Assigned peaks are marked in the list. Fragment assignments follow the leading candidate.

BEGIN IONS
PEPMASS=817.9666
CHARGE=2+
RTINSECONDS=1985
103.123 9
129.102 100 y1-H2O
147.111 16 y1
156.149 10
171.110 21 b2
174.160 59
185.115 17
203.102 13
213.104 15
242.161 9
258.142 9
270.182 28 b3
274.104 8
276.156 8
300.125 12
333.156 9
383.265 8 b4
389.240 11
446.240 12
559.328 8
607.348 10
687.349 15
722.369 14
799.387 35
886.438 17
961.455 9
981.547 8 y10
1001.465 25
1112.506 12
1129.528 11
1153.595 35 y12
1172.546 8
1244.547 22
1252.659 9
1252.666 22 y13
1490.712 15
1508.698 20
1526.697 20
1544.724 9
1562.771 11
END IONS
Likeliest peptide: AVVIVGDSNGHVGLGIK (90%)
Monoisotopic mass: 1633.9152 Da
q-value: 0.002
Order taken from the database: A1-V2, G6-D7, S8-I16

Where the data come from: Peptides were produced with trypsin as the protease.